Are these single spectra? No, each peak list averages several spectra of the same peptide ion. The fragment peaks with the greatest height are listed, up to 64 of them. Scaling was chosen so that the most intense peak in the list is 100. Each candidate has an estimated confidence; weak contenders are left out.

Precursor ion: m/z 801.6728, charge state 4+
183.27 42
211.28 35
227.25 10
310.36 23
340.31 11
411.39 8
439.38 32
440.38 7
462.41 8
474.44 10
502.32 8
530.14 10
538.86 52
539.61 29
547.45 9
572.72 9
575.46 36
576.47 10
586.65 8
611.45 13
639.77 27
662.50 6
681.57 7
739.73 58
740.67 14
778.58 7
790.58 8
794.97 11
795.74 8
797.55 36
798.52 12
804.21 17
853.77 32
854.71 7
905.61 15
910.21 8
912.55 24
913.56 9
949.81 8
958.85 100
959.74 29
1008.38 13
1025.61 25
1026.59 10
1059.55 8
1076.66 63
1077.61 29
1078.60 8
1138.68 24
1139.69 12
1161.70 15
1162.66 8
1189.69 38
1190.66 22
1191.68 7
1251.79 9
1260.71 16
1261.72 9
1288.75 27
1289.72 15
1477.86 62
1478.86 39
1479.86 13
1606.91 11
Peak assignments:
- y4, 474.44
- y5 +H, 611.45
- y8 +DGE, 912.55
- y9 +L, 1025.61
- y10 +L, 1138.68
- y11 +I, 1251.79
- y13 +PE, 1477.86
- y13(2+), 739.73
- y14 +E, 1606.91
- y14(2+), 804.21
- y15(2+) +V, 853.77
- y16(2+) +I, 910.21
- y17(2+) +P, 958.85
- y17(3+), 639.77
- y18(2+) +V, 1008.38
- b4, 462.41
- b5 +I, 575.46
- b6 +S, 662.50
- b8 +QD, 905.61
- b10 +NG, 1076.66
- b10(2+), 538.86
- b11 +L, 1189.69
- b12 +V, 1288.75
- y14-H2O(2+), 794.97
- y17-H2O(2+), 949.81
- b10-NH3, 1059.55
- a5, 547.45
- a11, 1161.70
- b5+i, 576.47
- y8+i, 913.56
- y9+i, 1026.59
- b10+i, 1077.61
- y10+i, 1139.69
- b11+i, 1190.66
- b12+i, 1289.72
- y13+i, 1478.86
Suggested sequence: RYAAISQDNGLVPIVEPEILLDGEHGIER (99%)
Modified residues: none
Chemical formula: C141H227N39O46
Calculated mass: 3202.6622 Da

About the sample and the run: The biological material was derived from Zea mays. Ion dissociation was performed by HCD. Fragments were measured at unit resolution, so match them within 0.5 m/z.